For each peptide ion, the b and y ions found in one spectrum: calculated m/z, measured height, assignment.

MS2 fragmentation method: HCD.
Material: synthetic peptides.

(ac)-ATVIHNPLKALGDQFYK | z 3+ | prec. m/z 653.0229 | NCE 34
(147.113,26) [y1] (215.103,55) [b2] (310.176,40) [y2] (314.171,65) [b3] (427.255,16) [b4] (457.245,19) [y3] (535.287,17) [y9 2+] (544.317,19) [b10 2+]
(564.314,32) [b5] (585.303,24) [y4] (640.356,15) [y11 2+] (678.357,100) [b6] (697.377,30) [y12 2+] (700.330,9) [y5] (757.352,79) [y6] (765.907,43) [y13 2+]
(822.449,39) [y14 2+] (870.436,44) [y7] (871.983,18) [y15 2+] (888.494,33) [b8] (922.507,6) [y16 2+] (941.473,73) [y8] (1016.589,5) [b9] (1069.568,30) [y9]
(1279.704,35) [y11] (1393.747,9) [y12]

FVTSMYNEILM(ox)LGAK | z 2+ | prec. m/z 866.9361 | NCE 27
(147.113,11) [y1] (218.150,7) [y2] (247.144,71) [b2] (275.171,28) [y3] (348.192,30) [b3] (388.255,24) [y4] (435.224,7) [b4] (535.291,29) [y5]
(566.264,10) [b5] (648.375,40) [y6] (649.828,6) [y11 2+] (729.328,3) [b6] (743.868,22) [y13 2+] (761.459,35) [y7] (843.371,2) [b7] (890.502,27) [y8]
(972.413,3) [b8] (1004.544,72) [y9] (1167.608,100) [y10] (1298.648,33) [y11] (1385.680,38) [y12] (1486.728,47) [y13]

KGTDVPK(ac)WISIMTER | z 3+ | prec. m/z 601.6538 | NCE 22
(175.119,2) [y1] (304.162,2) [y2] (325.171,3) [y5 2+] (368.687,6) [y6 2+] (384.716,16) [b7 2+] (405.209,12) [y3] (425.229,10) [y7 2+] (477.756,36) [b8 2+]
(501.267,16) [b5] (518.268,4) [y8 2+] (534.298,30) [b9 2+] (536.250,36) [y4] (577.814,17) [b10 2+] (634.356,2) [b11 2+] (649.334,23) [y5] (651.847,17) [y10 2+]
(699.876,2) [b12 2+] (736.366,100) [y6] (768.425,39) [b7] (849.450,26) [y7] (954.504,40) [b8] (1035.529,12) [y8] (1067.588,8) [b9] (1154.620,3) [b10]